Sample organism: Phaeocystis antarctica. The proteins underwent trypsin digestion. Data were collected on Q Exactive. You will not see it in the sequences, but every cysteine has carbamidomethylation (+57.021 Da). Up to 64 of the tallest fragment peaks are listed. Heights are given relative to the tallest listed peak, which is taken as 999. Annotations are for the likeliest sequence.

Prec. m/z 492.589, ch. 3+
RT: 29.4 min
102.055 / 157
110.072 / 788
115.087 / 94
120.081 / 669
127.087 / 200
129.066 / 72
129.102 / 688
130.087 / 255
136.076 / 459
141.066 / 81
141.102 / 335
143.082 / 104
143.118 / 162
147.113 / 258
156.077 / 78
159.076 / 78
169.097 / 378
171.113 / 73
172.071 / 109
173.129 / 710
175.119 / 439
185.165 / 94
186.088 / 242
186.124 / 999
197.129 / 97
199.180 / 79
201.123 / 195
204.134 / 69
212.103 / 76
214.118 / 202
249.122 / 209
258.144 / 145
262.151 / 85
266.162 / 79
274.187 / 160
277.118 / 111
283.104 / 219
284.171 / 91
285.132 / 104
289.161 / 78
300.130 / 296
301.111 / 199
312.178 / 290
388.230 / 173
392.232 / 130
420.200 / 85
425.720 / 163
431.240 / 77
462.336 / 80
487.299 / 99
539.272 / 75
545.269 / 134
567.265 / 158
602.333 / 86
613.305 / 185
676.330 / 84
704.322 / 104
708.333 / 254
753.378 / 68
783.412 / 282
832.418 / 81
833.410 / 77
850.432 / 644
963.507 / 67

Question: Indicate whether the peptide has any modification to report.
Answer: No modification to report.

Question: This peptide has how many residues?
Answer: The peptide has 13 residues.

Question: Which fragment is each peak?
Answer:
  110.072 H immonium
  120.081 F immonium
  129.102 y1-H2O
  130.087 y1-NH3
  147.113 y1
  186.124 a2
  214.118 b2
  266.162 y2-H2O
  284.171 y2
  300.130 NGQ internal
  420.200 PNAH internal
  425.720 y7²⁺
  431.240 y3
  567.265 PNAHF internal
  704.322 PNAHFH internal
  753.378 y6
  833.410 y7-NH3
  850.432 y7
  963.507 y8

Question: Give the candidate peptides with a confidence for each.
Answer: {"NVNGQIPNAHFHK": 0.99}

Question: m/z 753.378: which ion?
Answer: That peak, m/z 753.378, is y6: the last 6 residues (NAHFHK), charge 1+.

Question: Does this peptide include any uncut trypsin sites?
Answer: None present.

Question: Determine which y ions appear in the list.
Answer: y1, y2, y3, y6, y7 and y8.

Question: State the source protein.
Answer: 60S ribosomal protein L13 (PANT1444_LOCUS20532, A0A7S0I4P0), residues 17 to 29.